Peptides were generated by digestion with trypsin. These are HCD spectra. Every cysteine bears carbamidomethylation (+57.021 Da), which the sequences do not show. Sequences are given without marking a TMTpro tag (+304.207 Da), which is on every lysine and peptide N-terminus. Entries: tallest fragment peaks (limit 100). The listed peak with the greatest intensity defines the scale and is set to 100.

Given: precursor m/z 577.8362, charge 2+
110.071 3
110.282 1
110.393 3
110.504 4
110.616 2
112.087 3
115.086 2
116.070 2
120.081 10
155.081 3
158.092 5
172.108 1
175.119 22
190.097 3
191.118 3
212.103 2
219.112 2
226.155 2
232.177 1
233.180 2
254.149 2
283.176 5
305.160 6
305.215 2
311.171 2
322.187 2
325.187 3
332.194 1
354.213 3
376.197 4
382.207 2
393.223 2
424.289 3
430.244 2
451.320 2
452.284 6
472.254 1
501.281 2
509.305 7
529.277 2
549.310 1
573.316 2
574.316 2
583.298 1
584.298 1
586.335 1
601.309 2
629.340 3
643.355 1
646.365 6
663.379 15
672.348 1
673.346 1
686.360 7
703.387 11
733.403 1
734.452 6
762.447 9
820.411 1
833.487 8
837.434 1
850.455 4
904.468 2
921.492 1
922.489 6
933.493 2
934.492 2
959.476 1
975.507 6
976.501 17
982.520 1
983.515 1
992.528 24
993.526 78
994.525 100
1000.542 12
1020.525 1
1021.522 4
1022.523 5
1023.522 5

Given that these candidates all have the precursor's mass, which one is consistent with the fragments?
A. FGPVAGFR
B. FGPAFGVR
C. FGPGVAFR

The peptide is FGPGVAFR (C). The b and y ions that match come to 8 for A, 6 for B and 11 for C.

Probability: 99%
Assignments: {"y1 +R": 175.119, "y2 +F": 322.187, "y3 +A": 393.223, "y5 +GV": 549.310, "y6 +P": 646.365, "y7 +G": 703.387, "b1 +F": 452.284, "b2 +G": 509.305, "b4 +PG": 663.379, "b5 +V": 762.447, "b6 +A": 833.487, "y1-NH3": 158.092, "y2-NH3": 305.160, "y3-NH3": 376.197, "y6-NH3": 629.340, "y7-NH3": 686.360, "a1": 424.289, "a5": 734.452, "internal-GPG": 212.103, "internal-PGV": 254.149, "internal-GPGV": 311.171, "internal-PGVA": 325.187, "internal-PGVAF": 472.254, "imm(R-NH3)": 112.087, "imm(F)": 120.081, "whole tag": 305.215}